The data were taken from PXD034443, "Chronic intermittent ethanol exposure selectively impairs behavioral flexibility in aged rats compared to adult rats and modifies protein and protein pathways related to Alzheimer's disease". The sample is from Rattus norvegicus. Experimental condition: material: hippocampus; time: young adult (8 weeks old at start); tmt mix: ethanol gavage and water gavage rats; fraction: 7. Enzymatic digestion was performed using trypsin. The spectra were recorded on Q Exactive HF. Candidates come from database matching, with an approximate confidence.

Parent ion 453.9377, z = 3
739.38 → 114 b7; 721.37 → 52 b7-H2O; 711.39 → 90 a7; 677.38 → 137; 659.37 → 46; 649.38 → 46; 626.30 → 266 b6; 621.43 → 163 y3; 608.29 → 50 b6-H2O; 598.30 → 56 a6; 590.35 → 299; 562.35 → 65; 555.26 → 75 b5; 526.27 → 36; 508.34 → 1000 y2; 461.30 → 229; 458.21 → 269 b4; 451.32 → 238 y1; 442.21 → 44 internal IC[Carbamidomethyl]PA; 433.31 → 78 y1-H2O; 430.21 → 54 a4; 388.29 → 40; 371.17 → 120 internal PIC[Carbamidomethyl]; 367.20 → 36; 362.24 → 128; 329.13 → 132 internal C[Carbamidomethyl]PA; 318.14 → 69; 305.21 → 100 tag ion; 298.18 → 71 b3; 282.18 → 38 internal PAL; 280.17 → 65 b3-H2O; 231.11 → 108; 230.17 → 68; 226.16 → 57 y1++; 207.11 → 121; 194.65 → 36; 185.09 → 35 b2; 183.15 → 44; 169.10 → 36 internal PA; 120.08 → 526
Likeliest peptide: SPIC[Carbamidomethyl]PALLGK[TMTpro] - 0.99
Modifications: carbamidomethylation on C4 and a TMTpro tag on K10 | Monoisotopic mass: 1358.7916 Da | Precursor mass error: -0.3 ppm | From protein: NAD-dependent protein deacylase sirtuin-5, mitochondrial (Sirt5, Q68FX9) | Protein positions: 178-187 | Neutral mass: 1358.791 Da